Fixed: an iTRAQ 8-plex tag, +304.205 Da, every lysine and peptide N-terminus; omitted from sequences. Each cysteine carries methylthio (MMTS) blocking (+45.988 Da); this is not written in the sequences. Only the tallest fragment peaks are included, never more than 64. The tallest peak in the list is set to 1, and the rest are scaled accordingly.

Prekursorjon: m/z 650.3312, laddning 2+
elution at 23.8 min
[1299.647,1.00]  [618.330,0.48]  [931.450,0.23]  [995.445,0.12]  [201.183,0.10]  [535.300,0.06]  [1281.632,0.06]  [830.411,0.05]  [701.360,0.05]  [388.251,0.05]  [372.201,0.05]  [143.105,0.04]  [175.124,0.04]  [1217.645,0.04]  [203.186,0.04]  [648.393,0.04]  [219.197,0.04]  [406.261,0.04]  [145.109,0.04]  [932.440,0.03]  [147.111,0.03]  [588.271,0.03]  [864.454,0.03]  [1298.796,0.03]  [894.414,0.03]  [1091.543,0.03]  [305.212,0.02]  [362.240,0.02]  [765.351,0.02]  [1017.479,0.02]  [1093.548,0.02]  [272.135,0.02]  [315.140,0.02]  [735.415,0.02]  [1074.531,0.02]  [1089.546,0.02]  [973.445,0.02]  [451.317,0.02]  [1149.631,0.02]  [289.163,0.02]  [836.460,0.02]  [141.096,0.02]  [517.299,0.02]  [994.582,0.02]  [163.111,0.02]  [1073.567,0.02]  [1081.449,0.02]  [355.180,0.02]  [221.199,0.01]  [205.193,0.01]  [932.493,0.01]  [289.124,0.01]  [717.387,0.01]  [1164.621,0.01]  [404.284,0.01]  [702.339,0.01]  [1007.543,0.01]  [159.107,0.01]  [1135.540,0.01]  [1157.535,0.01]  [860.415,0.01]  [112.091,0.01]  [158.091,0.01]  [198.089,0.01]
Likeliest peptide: TEISEM(ox)NR
P(correct): 90%
Modified residues: oxidation on M6; Molecular formula: C45[13C]7H90N15[15N]O20S; Matched intensity: 57%; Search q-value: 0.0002; Protein match: Keratin, type II cytoskeletal 8 (KRT8, P05787); Protein's organism: Homo sapiens; Precursor neutral mass: 1298.648 Da
Peak labels: y2 (289.16) | y6 (765.35) | y7 (894.41) | b1 (406.26) | b2 (535.30) | b3 (648.39) | b4 (735.42) | b5 (864.45) | y1-NH3 (158.09) | y2-NH3 (272.14) | y3-CH4SO (372.20) | y5-CH4SO (588.27) | y6-CH4SO (701.36) | b2-H2O (517.30) | a5 (836.46) | precursor-CH4SO++ (618.33) | precursor (1299.65) | intact tag (305.21)

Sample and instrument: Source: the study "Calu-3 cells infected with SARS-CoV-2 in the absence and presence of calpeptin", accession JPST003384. Sample organism: Homo sapiens. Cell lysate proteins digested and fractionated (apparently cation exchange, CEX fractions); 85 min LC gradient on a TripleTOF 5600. The proteins had been digested by trypsin. Acquisition was done on TripleTOF 5600.